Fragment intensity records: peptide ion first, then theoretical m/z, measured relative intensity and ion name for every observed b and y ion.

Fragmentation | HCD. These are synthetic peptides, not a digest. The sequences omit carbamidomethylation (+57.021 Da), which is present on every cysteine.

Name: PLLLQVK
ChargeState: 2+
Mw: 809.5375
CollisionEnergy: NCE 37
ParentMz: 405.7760
mass_to_charge: [147.113, 211.144, 246.181, 324.228, 374.240, 437.312, 487.324, 600.408, 713.492]
height: [67, 100, 70, 63, 46, 19, 65, 79, 50]
ann: ["y1", "b2", "y2", "b3", "y3", "b4", "y4", "y5", "y6"]

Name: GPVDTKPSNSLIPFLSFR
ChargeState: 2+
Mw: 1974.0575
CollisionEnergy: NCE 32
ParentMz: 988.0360
mass_to_charge: [155.081, 175.119, 254.150, 322.187, 369.177, 409.219, 470.225, 522.303, 598.320, 669.372, 689.380, 695.372, 753.427, 766.425, 782.404, 803.951, 861.465, 879.509, 896.447, 959.525, 983.479, 992.593, 1079.625, 1096.563, 1193.668, 1209.647, 1280.700, 1377.753, 1453.769, 1505.848, 1606.895, 1721.922, 1820.990]
height: [13, 5, 9, 2, 17, 6, 24, 2, 11, 2, 4, 1, 8, 44, 1, 5, 2, 6, 1, 1, 1, 4, 6, 2, 3, 7, 6, 100, 1, 5, 3, 2, 1]
ann: ["b2", "y1", "b3", "y2", "b4", "y3", "b5", "y4", "b6", "y5", "y12(2+)", "b7", "y13(2+)", "y6", "b8", "y14(2+)", "y15(2+)", "y7", "b9", "y17(2+)", "b10", "y8", "y9", "b11", "y10", "b12", "y11", "y12", "b14", "y13", "y14", "y15", "y16"]

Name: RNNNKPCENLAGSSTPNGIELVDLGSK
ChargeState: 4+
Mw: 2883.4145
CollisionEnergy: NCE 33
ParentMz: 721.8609
mass_to_charge: [147.113, 234.145, 291.166, 385.194, 404.250, 414.200, 499.237, 507.233, 519.277, 564.254, 618.346, 620.796, 621.340, 627.332, 637.962, 656.315, 684.826, 728.341, 731.430, 771.858, 822.381, 860.472, 865.426, 927.929, 956.440, 973.556, 1030.578, 1127.501, 1144.621, 1241.674]
height: [23, 17, 34, 8, 58, 5, 21, 5, 49, 15, 48, 35, 23, 47, 16, 19, 18, 25, 49, 8, 22, 100, 4, 5, 14, 9, 22, 5, 12, 18]
ann: ["y1", "y2", "y3", "b3", "y4", "b10(3+)", "b4", "b8(2+)", "y5", "b9(2+)", "y6", "b10(2+)", "y12(2+)", "b5", "b18(3+)", "b11(2+)", "b12(2+)", "b13(2+)", "y7", "b14(2+)", "b15(2+)", "y8", "b24(3+)", "b17(2+)", "b18(2+)", "y9", "y10", "b9", "y11", "y12"]

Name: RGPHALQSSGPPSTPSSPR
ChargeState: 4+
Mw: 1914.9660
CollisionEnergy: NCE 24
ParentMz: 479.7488
mass_to_charge: [175.119, 214.130, 224.624, 254.145, 260.143, 272.148, 312.167, 316.685, 322.672, 331.174, 359.204, 363.525, 366.188, 380.714, 395.876, 414.714, 424.230, 424.886, 446.236, 448.242, 458.569, 463.241, 467.746, 496.257, 519.279, 543.289, 544.783, 593.310, 632.363, 636.826, 644.336, 687.350, 731.368, 760.421, 828.421, 847.453, 934.485, 991.507]
height: [1, 1, 3, 1, 9, 66, 1, 8, 8, 1, 5, 5, 1, 13, 11, 1, 5, 2, 18, 6, 1, 4, 4, 88, 5, 100, 12, 6, 5, 13, 7, 4, 7, 3, 11, 1, 2, 9]
ann: ["y1", "b2", "b4(2+)", "b7(3+)", "b5(2+)", "y5(2+)", "b9(3+)", "b6(2+)", "y6(2+)", "b10(3+)", "y3", "b11(3+)", "y7(2+)", "b7(2+)", "b12(3+)", "y8(2+)", "b8(2+)", "b13(3+)", "y4", "b4", "b14(3+)", "y9(2+)", "b9(2+)", "b10(2+)", "b5", "y5", "b11(2+)", "b12(2+)", "b6", "b13(2+)", "y6", "b14(2+)", "y7", "b7", "y8", "b8", "b9", "b10"]

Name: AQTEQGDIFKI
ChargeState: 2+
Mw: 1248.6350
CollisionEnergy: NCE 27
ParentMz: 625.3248
mass_to_charge: [132.102, 200.103, 260.197, 301.151, 407.265, 430.193, 520.349, 525.777, 558.252, 559.777, 589.806, 635.376, 692.398, 730.300, 820.456, 843.384, 949.499, 990.453, 1050.547, 1118.548]
height: [8, 48, 21, 12, 13, 3, 6, 3, 2, 6, 4, 2, 17, 3, 19, 4, 24, 8, 100, 6]
ann: ["y1", "b2", "y2", "b3", "y3", "b4", "y4", "y9(2+)", "b5", "b10(2+)", "y10(2+)", "y5", "y6", "b7", "y7", "b8", "y8", "b9", "y9", "b10"]

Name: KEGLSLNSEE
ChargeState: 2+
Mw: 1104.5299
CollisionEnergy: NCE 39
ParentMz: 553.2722
mass_to_charge: [148.060, 258.145, 277.103, 315.166, 364.135, 415.224, 428.250, 515.282, 628.366, 742.409, 829.441, 958.484]
height: [100, 17, 7, 11, 3, 2, 13, 19, 21, 17, 9, 4]
ann: ["y1", "b2", "y2", "b3", "y3", "b8(2+)", "b4", "b5", "b6", "b7", "b8", "b9"]

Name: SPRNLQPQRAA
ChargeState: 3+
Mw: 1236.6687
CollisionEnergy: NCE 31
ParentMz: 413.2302
mass_to_charge: [161.092, 185.092, 228.122, 271.656, 284.664, 317.193, 341.193, 348.693, 397.219, 445.252, 455.236, 527.299, 542.305, 568.320, 575.826, 670.363, 696.379]
height: [1, 1, 2, 12, 7, 4, 2, 2, 1, 10, 30, 1, 100, 24, 2, 1, 6]
ann: ["y2", "b2", "b4(2+)", "y5(2+)", "b5(2+)", "y3", "b3", "b6(2+)", "b7(2+)", "y4", "b4", "y9(2+)", "y5", "b5", "y10(2+)", "y6", "b6"]

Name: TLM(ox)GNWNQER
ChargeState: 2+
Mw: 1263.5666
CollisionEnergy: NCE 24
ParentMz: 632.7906
mass_to_charge: [175.119, 215.139, 304.162, 362.174, 419.196, 432.220, 525.725, 533.239, 546.263, 582.267, 719.318, 732.342, 833.361, 846.385, 903.407, 1050.442, 1090.462]
height: [7, 21, 9, 7, 2, 7, 100, 5, 19, 15, 2, 20, 1, 10, 58, 49, 3]
ann: ["y1", "b2", "y2", "b3", "b4", "y3", "y8(2+)", "b5", "y4", "y9(2+)", "b6", "y5", "b7", "y6", "y7", "y8", "b9"]